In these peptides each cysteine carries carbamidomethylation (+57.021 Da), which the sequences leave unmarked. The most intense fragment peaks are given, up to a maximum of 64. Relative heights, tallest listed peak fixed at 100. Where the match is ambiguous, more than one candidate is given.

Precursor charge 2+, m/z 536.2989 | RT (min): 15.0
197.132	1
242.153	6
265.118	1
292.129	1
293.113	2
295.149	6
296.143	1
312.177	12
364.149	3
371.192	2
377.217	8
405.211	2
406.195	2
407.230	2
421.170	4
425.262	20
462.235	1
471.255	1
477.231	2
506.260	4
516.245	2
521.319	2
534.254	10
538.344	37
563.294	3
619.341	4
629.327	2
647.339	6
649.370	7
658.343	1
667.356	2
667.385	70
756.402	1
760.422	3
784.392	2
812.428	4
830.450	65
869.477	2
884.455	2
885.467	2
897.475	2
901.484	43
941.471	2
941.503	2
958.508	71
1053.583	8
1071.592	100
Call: LGAYELLHR
How sure: firm, 99%
Cleavages seen: 8 of 8; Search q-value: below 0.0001; Organism: Akkermansia muciniphila; Observed mass: 1070.583 Da; Residues the ladder does not order: none
Assignments: y2+ 312.18, y3+ 425.26, y4+ 538.34, y5+ 667.39, y6+ 830.45, y7+ 901.48, y8+ 958.51, b4+ 405.21, b5+ 534.25, b6+ 647.34, b7+ 760.42, b8+ 897.48, y2-NH3+ 295.15, y4-NH3+ 521.32, y5-H2O+ 649.37, y7-NH3+ 884.46, b5-H2O+ 516.25, b6-H2O+ 629.33, a4+ 377.22, a5+ 506.26, a6+ 619.34, precursor+ 1071.59, YE-CO internal 265.12, GAY internal 292.13, YE internal 293.11, AYE internal 364.15, YEL internal 406.20, GAYE internal 421.17, AYEL internal 477.23

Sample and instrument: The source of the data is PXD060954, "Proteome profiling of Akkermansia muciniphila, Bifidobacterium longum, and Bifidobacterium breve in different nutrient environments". This sample is of Akkermansia muciniphila ATCC BAA-835 origin. Proteolysis: trypsin. Which instrument? timsTOF Pro.